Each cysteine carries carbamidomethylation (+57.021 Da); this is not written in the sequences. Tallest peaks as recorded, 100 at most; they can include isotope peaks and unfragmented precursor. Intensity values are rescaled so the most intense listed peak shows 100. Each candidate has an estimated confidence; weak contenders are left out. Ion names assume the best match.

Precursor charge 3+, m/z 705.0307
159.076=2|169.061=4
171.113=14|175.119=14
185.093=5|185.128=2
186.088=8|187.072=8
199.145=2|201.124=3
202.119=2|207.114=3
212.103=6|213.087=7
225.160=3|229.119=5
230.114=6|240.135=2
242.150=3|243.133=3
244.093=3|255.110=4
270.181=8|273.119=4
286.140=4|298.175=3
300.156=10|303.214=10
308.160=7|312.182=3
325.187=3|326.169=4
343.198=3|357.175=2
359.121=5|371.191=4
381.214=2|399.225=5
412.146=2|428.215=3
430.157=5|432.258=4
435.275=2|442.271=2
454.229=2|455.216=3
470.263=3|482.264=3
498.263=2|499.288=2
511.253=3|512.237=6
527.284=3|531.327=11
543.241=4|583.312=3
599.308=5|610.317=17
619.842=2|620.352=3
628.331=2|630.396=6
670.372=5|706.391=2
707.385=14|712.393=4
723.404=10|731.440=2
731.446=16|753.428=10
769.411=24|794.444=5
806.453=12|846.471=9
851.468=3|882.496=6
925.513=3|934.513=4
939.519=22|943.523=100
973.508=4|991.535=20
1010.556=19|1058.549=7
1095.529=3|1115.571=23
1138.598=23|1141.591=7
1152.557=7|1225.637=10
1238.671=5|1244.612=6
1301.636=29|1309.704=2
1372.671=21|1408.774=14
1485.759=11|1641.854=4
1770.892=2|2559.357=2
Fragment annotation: 175.12 (y_1 +R), 303.21 (y_2 +K), 432.26 (y_3 +E), 531.33 (y_4 +V), 630.40 (y_5 +V), 731.44 (y_6 +T), 846.47 (y_7 +D), 943.52 (y_8 +P), 1058.55 (y_9 +D), 1115.57 (y_10 +G), 1244.61 (y_11 +E), 1301.64 (y_12 +G), 1372.67 (y_13 +A), 1485.76 (y_14 +L), 1641.85 (y_16 +GV), 1770.89 (y_17 +E), 230.11 (b_2 +QT), 343.20 (b_3 +I), 628.33 (b_6 +EGV), 925.51 (y_8-H2O), 212.10 (b_2-H2O), 213.09 (b_2-NH3), 325.19 (b_3-H2O), 326.17 (b_3-NH3), 454.23 (b_4-H2O), 455.22 (b_4-NH3), 511.25 (b_5-H2O), 512.24 (b_5-NH3), 610.32 (b_6-H2O), 723.40 (b_7-H2O), 794.44 (b_8-H2O), 851.47 (b_9-H2O), 1152.56 (b_12-H2O), 202.12 (a_2), 159.08 (int EG-CO), 169.06 (int EG-H2O), 185.13 (int LA), 187.07 (int EG), 199.15 (int VV), 201.12 (int TV), 229.12 (int VE), 242.15 (int LAG), 243.13 (int IE), 244.09 (int GEG), 270.18 (int GVL), 286.14 (int EGV), 300.16 (int IEG), 359.12 (int GEGD), 371.19 (int LAGE), 399.23 (int IEGV)
Sequence: QTIEGVLAGEGDPDTVVEKR (confidence 99%)
Formula: C89H149N25O34
Calculated monoisotopic mass: 2112.0699 Da
Mass error: +0.2 ppm
Cleavages seen: 17 of 19
Protein: Aspartyl/glutamyl-tRNA(Asn/Gln) amidotransferase subunit B (gatB, A0ABY3YYM5)
Protein positions: 414-433
Measured neutral mass: 2112.070 Da
Order taken from the database: Q1-T2, G5-V6

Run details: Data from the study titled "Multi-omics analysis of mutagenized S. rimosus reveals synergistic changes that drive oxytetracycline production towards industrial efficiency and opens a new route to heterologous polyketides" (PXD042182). Sample from Streptomyces rimosus subsp. rimosus. Sample details: material: cells. Digested with trypsin. Acquisition instrument: Q Exactive HF. Charge deconvolution was applied to those fragments whose charge was readable.